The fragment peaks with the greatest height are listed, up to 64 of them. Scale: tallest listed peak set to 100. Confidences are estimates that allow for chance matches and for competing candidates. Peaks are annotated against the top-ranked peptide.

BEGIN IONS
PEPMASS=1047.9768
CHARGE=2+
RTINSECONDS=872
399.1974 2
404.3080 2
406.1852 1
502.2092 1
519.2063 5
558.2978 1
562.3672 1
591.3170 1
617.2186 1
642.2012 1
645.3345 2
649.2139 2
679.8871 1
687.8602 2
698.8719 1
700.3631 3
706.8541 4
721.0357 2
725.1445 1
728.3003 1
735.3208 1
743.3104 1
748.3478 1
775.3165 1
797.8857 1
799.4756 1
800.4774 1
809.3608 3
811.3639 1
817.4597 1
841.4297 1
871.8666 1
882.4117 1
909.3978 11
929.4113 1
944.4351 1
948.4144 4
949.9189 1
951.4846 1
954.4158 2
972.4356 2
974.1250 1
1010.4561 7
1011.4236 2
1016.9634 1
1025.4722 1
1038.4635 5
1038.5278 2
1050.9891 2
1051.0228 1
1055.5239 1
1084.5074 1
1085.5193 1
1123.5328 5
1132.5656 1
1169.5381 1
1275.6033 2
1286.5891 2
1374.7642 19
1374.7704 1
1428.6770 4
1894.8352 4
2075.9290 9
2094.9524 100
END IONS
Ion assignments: 809.3608 y7; 909.3978 b8; 972.4356 y8; 1010.4561 b9; 1085.5193 y9; 1123.5328 b10; 1169.5381 y10-NH3; 1286.5891 b11; 2094.9524 precursor
Match: DPKPDQNNTIYVGNNM(+15.99)MK
Match confidence: 0.30
Runners-up: DPKPDQNNTIYVGNNMM(+15.99)K (confidence 0.25); something else (confidence 0.45)

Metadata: Enzymatic digestion was performed using trypsin. How were the spectra acquired? On timsTOF Pro, using CID.